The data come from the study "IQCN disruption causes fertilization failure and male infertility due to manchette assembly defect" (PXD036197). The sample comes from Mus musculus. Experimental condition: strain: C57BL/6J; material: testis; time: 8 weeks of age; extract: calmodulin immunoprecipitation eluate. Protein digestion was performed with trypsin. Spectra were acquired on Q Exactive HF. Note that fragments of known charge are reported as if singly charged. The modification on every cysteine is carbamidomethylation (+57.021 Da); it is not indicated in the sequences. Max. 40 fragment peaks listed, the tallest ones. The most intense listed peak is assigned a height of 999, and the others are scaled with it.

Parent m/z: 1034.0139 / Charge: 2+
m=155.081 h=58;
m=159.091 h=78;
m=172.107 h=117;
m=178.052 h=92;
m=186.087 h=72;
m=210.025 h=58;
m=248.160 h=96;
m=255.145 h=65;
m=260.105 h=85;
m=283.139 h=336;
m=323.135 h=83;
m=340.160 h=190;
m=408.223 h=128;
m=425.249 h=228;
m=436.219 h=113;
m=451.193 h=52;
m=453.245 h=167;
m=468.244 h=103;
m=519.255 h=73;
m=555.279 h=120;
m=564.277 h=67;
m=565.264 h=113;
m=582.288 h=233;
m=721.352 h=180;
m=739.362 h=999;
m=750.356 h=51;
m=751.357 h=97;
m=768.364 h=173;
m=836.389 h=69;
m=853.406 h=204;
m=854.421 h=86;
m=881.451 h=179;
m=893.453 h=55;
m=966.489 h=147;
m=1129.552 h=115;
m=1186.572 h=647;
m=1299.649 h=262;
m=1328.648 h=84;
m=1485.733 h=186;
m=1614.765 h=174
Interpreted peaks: 248.16 y2 +TK | 468.24 y4 +GY | 555.28 y5 +S | 739.36 y7 +PS | 853.41 y8 +N | 966.49 y9 +I | 1129.55 y10 +Y | 1186.57 y11 +G | 1299.65 y12 +I | 1485.73 y13 +W | 1614.77 y14 +E | 155.08 b2 +PG | 283.14 b3 +Q | 340.16 b4 +G | 453.25 b5 +L | 582.29 b6 +E | 768.36 b7 +W | 881.45 b8 +I | 1328.65 b12 | 721.35 y7-H2O | 323.14 b4-NH3 | 436.22 b5-NH3 | 564.28 b6-H2O | 565.26 b6-NH3 | 750.36 b7-H2O | 255.15 a3 | 425.25 a5 | 186.09 int GQ | 159.09 immonium W
Proposed sequence: PGQGLEWIGYINPSSGYTK
Certainty: secure
Molecular formula: C95H139N23O29
Precursor error: +1.1 ppm
Intensity explained: 86%
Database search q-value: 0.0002
Precursor neutral mass: 2066.013 Da
Order not fixed by the main ion series: P1-G2, P13-S14, G16-Y17, T18-K19